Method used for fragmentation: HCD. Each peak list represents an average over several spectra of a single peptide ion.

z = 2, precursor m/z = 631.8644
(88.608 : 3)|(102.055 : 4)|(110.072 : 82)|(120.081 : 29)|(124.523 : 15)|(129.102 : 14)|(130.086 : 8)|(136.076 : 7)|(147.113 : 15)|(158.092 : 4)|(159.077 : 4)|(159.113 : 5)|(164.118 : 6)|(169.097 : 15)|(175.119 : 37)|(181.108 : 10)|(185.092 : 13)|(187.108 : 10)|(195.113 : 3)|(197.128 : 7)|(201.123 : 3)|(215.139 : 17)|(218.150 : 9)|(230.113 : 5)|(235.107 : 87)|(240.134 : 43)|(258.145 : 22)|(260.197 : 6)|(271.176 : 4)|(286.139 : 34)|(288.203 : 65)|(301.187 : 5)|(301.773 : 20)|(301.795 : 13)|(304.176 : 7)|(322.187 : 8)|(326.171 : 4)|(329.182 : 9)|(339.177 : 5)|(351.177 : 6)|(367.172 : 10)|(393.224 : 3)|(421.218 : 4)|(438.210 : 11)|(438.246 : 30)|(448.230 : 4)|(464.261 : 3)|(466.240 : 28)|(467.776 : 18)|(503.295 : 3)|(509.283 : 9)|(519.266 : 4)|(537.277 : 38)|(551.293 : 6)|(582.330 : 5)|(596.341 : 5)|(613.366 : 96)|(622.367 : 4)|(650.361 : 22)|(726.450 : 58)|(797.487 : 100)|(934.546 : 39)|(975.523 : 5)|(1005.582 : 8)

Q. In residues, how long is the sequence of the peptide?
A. Its length is 12 residues.

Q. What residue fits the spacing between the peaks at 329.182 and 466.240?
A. Observed 137.058, residue mass 137.059, matched to histidine (H).

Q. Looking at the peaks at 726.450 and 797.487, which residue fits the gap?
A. For a gap of 71.037, the match is alanine (A), with residue mass 71.037.

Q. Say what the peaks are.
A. 102.055 Imm-E | 110.072 Imm-H | 158.092 y1-NH3+ | 159.077 internal-SA | 159.113 a2+ | 169.097 b2-H2O+ | 175.119 y1+ | 187.108 b2+ | 197.128 internal-PV | 230.113 internal-SAA | 240.134 b3-H2O+ | 258.145 b3+ | 271.176 y2-NH3+ | 288.203 y2+ | 301.187 a4+ | 322.187 internal-HAL | 326.171 internal-PVE | 329.182 b4+ | 351.177 internal-AAHA | 367.172 internal-SAAH | 393.224 internal-AHAL | 438.246 a5+ | 448.230 b5-H2O+ | 466.240 b5+ | 467.776 y8++ | 503.295 y9++ | 509.283 a6+ | 519.266 b6-H2O+ | 537.277 b6+ | 582.330 y11++ | 596.341 y5-NH3+ | 613.366 y5+ | 622.367 a7+ | 650.361 b7+ | 726.450 y6+ | 797.487 y7+ | 934.546 y8+ | 975.523 b10+ | 1005.582 y9+

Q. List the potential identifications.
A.
1) VSAAHALPVEIR - firm

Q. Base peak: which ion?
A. Peak at m/z 797.487, assigned y7+: the last 7 residues (ALPVEIR), charge 1+.